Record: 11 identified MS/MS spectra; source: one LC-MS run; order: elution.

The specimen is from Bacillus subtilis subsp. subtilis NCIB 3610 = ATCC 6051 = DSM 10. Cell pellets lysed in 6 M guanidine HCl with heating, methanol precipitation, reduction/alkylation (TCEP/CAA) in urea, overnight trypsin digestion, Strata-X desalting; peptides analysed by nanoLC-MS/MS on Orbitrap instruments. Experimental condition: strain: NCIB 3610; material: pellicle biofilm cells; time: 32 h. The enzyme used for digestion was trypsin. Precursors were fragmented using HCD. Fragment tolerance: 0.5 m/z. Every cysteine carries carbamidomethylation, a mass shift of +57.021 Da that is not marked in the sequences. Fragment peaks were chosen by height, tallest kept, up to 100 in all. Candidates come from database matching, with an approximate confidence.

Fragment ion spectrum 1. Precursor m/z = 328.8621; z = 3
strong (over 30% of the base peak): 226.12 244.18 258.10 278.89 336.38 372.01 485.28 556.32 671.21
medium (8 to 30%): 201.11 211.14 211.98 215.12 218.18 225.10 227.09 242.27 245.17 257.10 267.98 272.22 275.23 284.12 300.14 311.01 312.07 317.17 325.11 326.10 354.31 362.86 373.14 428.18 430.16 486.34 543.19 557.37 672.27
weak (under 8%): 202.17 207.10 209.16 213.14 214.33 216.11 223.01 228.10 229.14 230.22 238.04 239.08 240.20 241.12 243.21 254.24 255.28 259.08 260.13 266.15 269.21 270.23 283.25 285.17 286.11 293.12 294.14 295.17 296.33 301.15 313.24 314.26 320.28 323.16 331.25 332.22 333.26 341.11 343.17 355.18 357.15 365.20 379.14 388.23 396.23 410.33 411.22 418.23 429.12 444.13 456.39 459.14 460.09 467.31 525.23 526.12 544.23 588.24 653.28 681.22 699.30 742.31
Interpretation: ELADALKPK (firm, 99%)
Modifications: none | Precursor mass error: -0.7 ppm | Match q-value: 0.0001 | Protein: Uncharacterized aminotransferase YcbU (ycbU, P42253)
Peak labels:
  244.18 y(2)
  485.28 y(4)
  556.32 y(5)
  278.89 y(5)²⁺
  671.21 y(6)
  336.38 y(6)²⁺
  742.31 y(7)
  428.18 y(8)²⁺
  226.12 y(2)-H2O
  225.10 b(2)-H2O
  215.12 a(2) or b(4)²⁺
  372.01 y(3) or y(7)²⁺
  486.34 y(4)+i
  557.37 y(5)+i
  672.27 y(6)+i

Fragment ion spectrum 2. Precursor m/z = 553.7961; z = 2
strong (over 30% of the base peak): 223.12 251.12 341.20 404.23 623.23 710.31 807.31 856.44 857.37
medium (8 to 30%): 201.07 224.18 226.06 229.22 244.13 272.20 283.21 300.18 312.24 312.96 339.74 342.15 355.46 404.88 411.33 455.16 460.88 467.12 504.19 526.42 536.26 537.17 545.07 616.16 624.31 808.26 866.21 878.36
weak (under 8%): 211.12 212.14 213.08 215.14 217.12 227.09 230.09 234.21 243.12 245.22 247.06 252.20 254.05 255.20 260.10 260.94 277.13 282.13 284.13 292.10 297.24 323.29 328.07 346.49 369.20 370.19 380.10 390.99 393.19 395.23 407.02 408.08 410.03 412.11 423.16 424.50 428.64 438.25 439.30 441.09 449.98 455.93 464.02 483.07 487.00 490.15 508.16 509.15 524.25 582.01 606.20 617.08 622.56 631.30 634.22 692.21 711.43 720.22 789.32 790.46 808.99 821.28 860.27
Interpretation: GELPSPANPPK (firm, 99%)
Modifications: none | Precursor mass error: +0.8 ppm | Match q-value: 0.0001 | Protein: Oligopeptide transport ATP-binding protein AppF (appF, P42065)
Peak labels:
  244.13 y(2)
  341.20 y(3)
  455.16 y(4)
  526.42 y(5)
  623.23 y(6)
  312.24 y(6)²⁺
  710.31 y(7)
  807.31 y(8)
  404.23 y(8)²⁺
  460.88 y(9)²⁺
  300.18 b(3)
  226.06 y(2)-H2O
  282.13 b(3)-H2O
  634.22 b(7)-H2O
  272.20 a(3)
  369.20 a(4)
  545.07 prec-H2O²⁺
  624.31 y(6)+i
  711.43 y(7)+i
  808.26 y(8)+i

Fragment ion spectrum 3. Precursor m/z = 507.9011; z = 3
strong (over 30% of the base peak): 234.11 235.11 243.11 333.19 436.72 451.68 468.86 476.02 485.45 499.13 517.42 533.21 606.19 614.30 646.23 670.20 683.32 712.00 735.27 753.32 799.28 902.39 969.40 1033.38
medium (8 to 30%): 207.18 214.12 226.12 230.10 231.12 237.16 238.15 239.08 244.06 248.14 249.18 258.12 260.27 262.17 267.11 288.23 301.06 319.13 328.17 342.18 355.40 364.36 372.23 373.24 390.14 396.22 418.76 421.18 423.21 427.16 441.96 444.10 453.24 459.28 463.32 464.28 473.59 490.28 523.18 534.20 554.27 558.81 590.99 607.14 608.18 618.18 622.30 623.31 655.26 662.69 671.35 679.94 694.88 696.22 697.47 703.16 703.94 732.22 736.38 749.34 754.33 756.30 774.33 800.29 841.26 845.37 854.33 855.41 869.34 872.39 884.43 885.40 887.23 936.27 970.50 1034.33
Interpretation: VNQFPHEFSGGM[+15.9949]R (firm, 99%)
Modifications: oxidation on M12 | Precursor mass error: -1.0 ppm | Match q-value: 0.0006 | Protein: Oligopeptide transport ATP-binding protein OppD (oppD, P24136)
Peak labels:
  523.18 y(5)
  670.20 y(6)
  799.28 y(7)
  936.27 y(8)
  468.86 y(8)²⁺
  1033.38 y(9)
  517.42 y(9)²⁺
  590.99 y(10)²⁺
  712.00 y(12)²⁺
  214.12 b(2)
  342.18 b(3)
  800.29 y(7)+i
  1034.33 y(9)+i

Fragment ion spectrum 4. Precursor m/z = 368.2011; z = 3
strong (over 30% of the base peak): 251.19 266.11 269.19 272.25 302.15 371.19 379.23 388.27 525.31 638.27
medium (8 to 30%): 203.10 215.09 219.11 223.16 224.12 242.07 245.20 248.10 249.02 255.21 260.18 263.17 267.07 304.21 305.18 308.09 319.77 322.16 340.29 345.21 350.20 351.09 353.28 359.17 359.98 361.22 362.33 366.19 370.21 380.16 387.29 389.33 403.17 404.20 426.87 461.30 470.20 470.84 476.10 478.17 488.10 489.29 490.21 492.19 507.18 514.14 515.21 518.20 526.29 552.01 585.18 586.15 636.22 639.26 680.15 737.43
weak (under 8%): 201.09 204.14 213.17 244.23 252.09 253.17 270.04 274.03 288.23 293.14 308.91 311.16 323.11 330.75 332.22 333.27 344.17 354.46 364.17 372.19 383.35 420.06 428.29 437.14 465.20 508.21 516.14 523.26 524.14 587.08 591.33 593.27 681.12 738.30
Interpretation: YSDVIHQLK (firm, 99%)
Modifications: none | Precursor mass error: -0.4 ppm | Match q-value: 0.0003 | Protein: Toxin YobL (yobL, O34330)
Peak labels:
  260.18 y(2)
  388.27 y(3)
  525.31 y(4)
  263.17 y(4)²⁺
  638.27 y(5)
  319.77 y(5)²⁺
  737.43 y(6)
  426.87 y(7)²⁺
  251.19 b(2)
  366.19 b(3)
  465.20 b(4)
  370.21 y(3)-H2O
  371.19 y(3)-NH3
  372.19 y(3)-NH3+i
  389.33 y(3)+i
  526.29 y(4)+i
  639.26 y(5)+i
  738.30 y(6)+i

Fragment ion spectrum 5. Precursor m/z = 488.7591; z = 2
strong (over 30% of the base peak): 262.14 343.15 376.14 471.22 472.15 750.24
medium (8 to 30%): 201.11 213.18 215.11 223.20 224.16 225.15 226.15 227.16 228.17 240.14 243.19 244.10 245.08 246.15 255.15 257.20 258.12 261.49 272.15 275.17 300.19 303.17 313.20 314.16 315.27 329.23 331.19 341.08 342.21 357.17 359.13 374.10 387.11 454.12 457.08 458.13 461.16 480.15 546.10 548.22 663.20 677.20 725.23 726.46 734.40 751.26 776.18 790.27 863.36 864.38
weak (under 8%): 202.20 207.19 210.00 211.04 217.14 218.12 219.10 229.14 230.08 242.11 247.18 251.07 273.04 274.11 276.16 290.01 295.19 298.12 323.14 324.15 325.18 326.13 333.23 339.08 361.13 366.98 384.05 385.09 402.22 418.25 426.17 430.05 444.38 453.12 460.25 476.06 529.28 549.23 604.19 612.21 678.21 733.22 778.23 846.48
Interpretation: LLSDSWQK (firm, 99%)
Modifications: none | Precursor mass error: +1.1 ppm | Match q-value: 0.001 | Protein: Asparagine synthetase [glutamine-hydrolyzing] 3 (asnO, O05272)
Peak labels:
  275.17 y(2)
  461.16 y(3)
  548.22 y(4)
  663.20 y(5)
  750.24 y(6)
  376.14 y(6)²⁺
  863.36 y(7)
  227.16 b(2)
  314.16 b(3)
  258.12 y(2)-NH3
  733.22 y(6)-NH3
  549.23 y(4)+i
  751.26 y(6)+i
  864.38 y(7)+i

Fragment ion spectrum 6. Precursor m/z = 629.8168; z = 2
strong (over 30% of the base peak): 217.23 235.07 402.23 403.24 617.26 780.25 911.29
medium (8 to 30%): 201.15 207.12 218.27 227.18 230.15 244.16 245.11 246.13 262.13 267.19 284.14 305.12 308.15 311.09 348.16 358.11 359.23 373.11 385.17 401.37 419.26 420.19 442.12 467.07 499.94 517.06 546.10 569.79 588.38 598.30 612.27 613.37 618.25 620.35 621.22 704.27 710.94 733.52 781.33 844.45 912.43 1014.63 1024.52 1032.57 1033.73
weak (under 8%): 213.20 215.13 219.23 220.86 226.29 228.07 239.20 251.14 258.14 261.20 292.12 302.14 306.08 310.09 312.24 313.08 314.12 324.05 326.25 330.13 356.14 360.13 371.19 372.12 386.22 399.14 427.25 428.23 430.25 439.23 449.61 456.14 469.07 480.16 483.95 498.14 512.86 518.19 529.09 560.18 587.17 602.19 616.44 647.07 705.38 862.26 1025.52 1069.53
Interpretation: AYIMYGGTNLR (firm, 99%)
Modifications: none | Precursor mass error: +1.2 ppm | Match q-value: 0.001 | Protein: Putative N-acetylmuramoyl-L-alanine amidase YrvJ (yrvJ, O32041)
Peak labels:
  402.23 y(3)
  617.26 y(6)
  780.25 y(7)
  911.29 y(8)
  1024.52 y(9)
  235.07 b(2)
  348.16 b(3)
  385.17 y(3)-NH3
  330.13 b(3)-H2O
  207.12 a(2)
  618.25 y(6)+i
  781.33 y(7)+i
  912.43 y(8)+i
  1025.52 y(9)+i

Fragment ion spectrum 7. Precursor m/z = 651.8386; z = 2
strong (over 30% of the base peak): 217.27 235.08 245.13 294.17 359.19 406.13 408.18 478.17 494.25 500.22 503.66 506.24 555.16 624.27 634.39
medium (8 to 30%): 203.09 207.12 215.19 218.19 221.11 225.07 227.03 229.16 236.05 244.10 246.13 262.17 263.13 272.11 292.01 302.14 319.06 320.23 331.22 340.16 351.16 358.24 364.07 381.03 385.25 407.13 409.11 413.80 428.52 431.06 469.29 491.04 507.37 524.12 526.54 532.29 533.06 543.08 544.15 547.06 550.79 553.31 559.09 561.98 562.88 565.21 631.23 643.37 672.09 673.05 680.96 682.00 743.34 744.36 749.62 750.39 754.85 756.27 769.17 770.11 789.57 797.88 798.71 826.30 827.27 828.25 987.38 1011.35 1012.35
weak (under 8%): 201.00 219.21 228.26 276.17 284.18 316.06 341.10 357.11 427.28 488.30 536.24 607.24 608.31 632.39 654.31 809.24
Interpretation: SDLDQIHSIFK (good, 90%)
Modifications: none | Precursor mass error: +0.8 ppm | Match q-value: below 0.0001 | Protein: Heat-inducible transcription repressor HrcA (hrcA, P25499)
Peak labels:
  294.17 y(2)
  494.25 y(4)
  631.23 y(5)
  744.36 y(6)
  987.38 y(8)
  608.31 y(10)²⁺
  203.09 b(2)
  316.06 b(3)
  431.06 b(4)
  559.09 b(5)
  809.24 b(7)
  276.17 y(2)-H2O
  654.31 b(6)-H2O
  632.39 y(5)+i

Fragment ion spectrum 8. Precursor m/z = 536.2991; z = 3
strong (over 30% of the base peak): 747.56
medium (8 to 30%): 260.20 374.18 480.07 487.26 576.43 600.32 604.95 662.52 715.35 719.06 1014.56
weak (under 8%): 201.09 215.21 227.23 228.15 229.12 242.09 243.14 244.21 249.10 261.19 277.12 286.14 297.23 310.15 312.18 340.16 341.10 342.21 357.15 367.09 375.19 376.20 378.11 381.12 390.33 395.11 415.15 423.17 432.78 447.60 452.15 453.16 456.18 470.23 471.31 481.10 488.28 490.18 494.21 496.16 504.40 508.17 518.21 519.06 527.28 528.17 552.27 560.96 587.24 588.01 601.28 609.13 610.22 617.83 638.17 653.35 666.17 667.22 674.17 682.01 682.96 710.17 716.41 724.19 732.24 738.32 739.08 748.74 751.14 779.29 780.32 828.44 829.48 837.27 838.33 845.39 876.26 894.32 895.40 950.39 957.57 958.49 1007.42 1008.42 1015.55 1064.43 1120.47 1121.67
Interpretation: LGLDGHGEIDILNLK (firm, 99%)
Modifications: none | Precursor mass error: +1.8 ppm | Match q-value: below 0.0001 | Protein: Uncharacterized protein YyaQ (yyaQ, P37507)
Peak labels:
  260.20 y(2)
  374.18 y(3)
  487.26 y(4)
  244.21 y(4)²⁺
  600.32 y(5)
  715.35 y(6)
  828.44 y(7)
  1014.56 y(9)
  576.43 y(10)²⁺
  604.95 y(11)²⁺
  662.52 y(12)²⁺
  719.06 y(13)²⁺
  747.56 y(14)²⁺
  779.29 b(8)
  390.33 b(8)²⁺
  1007.42 b(10)
  504.40 b(10)²⁺
  1120.47 b(11)
  560.96 b(11)²⁺
  357.15 y(3)-NH3
  375.19 y(3)+i
  488.28 y(4)+i
  601.28 y(5)+i
  716.41 y(6)+i
  780.32 b(8)+i
  829.48 y(7)+i
  1008.42 b(10)+i
  1015.55 y(9)+i
  1121.67 b(11)+i

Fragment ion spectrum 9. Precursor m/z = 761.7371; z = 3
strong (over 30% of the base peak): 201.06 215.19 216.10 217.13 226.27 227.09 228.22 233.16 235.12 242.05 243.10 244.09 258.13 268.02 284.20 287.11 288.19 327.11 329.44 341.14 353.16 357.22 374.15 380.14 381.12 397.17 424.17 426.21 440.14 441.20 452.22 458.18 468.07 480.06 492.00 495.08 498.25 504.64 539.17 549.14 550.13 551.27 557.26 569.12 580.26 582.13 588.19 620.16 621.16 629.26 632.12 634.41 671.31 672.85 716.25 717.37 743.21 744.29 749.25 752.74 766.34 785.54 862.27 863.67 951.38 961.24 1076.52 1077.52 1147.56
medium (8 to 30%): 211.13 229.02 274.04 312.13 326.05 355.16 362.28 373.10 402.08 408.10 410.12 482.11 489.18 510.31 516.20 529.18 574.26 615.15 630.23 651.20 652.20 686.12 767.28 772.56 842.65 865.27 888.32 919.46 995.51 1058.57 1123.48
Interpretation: VSGITVPSPVAQADVIEACLEK (firm, 99%)
Modifications: only the fixed ones | Precursor mass error: +2.9 ppm | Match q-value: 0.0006 | Protein: Polyketide synthase PksM (pksM, P40872)
Peak labels:
  549.14 y(4)
  620.16 y(5)
  749.25 y(6)
  862.27 y(7)
  1076.52 y(9)
  1147.56 y(10)
  574.26 y(10)²⁺
  357.22 b(4)
  458.18 b(5)
  557.26 b(6)
  504.64 b(11)²⁺
  919.46 b(10)-H2O
  995.51 b(20)-H2O²⁺
  216.10 a(3)
  1077.52 y(9)+i

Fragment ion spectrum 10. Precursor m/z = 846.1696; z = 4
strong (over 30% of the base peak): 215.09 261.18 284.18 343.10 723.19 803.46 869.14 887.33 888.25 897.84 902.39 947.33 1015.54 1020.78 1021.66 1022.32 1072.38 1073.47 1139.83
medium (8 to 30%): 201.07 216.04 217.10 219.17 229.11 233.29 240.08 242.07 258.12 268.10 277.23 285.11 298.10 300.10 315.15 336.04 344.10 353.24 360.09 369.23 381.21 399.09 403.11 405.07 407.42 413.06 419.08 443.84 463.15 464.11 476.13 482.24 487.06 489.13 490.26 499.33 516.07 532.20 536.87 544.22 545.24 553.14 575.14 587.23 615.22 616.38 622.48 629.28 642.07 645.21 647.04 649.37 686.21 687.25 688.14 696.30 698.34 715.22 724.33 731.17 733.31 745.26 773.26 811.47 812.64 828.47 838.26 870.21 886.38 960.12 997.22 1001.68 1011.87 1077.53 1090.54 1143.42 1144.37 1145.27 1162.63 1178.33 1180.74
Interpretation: TLQPLGLYAANSIFVGDYLTTAGQEETEDHK (firm, 99%)
Modifications: none | Precursor mass error: +2.4 ppm | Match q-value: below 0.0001 | Protein: Biotin synthase (bioB, P53557)
Peak labels:
  284.18 y(2)
  399.09 y(3)
  629.28 y(5)
  887.33 y(7)
  1015.54 y(8)
  1072.38 y(9)
  1143.42 y(10)
  869.14 y(15)²⁺
  897.84 y(16)²⁺
  947.33 y(17)²⁺
  1020.78 y(18)²⁺
  215.09 b(2)
  343.10 b(3)
  553.14 b(5)
  723.19 b(7)
  886.38 b(8)
  315.15 a(3) or y(5)²⁺
  724.33 b(7)+i
  1073.47 y(9)+i

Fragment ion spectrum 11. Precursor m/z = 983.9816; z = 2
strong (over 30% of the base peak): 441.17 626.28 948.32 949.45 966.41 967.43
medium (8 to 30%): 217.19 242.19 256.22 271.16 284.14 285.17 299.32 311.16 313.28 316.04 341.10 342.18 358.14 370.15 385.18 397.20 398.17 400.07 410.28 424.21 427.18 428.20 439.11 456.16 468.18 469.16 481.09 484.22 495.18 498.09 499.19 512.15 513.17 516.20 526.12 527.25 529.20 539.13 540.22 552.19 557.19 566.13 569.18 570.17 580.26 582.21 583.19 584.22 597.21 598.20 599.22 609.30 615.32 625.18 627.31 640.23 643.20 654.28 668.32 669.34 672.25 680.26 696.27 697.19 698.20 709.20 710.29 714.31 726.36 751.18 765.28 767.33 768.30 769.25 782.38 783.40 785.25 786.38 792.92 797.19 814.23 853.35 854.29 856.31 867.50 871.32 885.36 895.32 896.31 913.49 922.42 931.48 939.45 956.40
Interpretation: DPAIDAEVMALAMSIYEK (good, 90%)
Modifications: none | Precursor mass error: +3.0 ppm | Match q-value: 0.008 | Protein: Histidine--tRNA ligase (hisS, O32039)
Peak labels:
  439.11 y(3)
  552.19 y(4)
  284.14 b(3)
  397.20 b(4)
  512.15 b(5)
  583.19 b(6)
  256.22 a(3)
  484.22 a(5)
  513.17 b(5)+i